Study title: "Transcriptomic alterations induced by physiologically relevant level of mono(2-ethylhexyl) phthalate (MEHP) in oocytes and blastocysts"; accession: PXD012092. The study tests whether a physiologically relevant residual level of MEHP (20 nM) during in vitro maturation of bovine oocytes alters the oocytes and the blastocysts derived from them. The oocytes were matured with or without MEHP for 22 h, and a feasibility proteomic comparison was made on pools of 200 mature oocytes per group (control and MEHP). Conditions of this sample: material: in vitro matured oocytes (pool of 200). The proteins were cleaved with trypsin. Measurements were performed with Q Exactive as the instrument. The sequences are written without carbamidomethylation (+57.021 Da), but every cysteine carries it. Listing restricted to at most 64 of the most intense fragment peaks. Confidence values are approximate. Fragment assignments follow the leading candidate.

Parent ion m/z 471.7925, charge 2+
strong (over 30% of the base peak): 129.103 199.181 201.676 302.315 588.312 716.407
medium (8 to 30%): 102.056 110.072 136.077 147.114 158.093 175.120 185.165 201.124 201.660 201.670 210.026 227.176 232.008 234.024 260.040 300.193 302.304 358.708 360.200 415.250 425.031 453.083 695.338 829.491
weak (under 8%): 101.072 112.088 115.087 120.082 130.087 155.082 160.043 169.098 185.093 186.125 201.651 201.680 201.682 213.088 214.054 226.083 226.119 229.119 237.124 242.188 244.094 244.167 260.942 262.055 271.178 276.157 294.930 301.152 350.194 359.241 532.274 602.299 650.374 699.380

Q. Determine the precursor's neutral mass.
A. M = (m/z − 1.00728) × 2 = 941.570 Da.

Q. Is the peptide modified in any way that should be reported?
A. Nope.

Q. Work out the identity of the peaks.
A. 716.407 [y6] | 588.312 [y5] | 199.181 [a2] | 175.120 [y1] | 158.093 [y1-NH3] | 358.708 [y6^2] | 829.491 [y7] | 227.176 [b2] | 360.200 [y3] | 415.250 [y7^2] | 350.194 [y6-NH3^2] | 112.088 [imm R-NH3] | 699.380 [y6-NH3]

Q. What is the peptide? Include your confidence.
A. ILKDIANR, 0.95

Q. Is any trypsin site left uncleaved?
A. 1 missed: after K3.

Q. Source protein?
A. Isoleucine--tRNA ligase, mitochondrial (IARS2, G3MWG4), residues 131 to 138.

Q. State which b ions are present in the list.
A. b2.